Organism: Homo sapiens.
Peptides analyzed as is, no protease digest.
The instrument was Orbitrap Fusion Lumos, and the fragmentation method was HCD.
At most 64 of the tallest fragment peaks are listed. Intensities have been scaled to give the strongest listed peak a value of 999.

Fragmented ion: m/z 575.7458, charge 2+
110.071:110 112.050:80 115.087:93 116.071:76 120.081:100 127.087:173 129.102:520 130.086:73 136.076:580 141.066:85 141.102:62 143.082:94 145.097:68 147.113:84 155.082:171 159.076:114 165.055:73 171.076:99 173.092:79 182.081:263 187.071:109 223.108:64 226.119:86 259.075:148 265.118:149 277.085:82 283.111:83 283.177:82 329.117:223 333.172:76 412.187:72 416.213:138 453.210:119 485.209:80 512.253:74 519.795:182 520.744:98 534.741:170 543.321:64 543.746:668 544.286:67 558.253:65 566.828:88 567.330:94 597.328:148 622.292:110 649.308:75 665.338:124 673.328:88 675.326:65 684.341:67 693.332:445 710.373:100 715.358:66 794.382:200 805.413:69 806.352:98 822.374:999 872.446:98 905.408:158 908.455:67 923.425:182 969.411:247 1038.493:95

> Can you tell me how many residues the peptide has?
Its length is 9 residues.

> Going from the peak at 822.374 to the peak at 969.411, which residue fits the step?
The gap equals 147.037 and corresponds to methionine (M) with oxidation, which has a residue mass of 147.035.

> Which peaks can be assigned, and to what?
182.081 y1, 329.117 y2, 622.292 b5, 693.332 b6, 822.374 b7, 969.411 b8, 485.209 b8^2, 265.118 y2-64, 923.425 y8-64, 675.326 b6-18, 905.408 b8-64, 223.108 a2, 665.338 a6, 794.382 a7, 543.746 parent-64^2, 136.076 imm(Y)

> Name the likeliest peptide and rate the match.
YSRNTAEM[Oxidation]Y
Reliability: 99%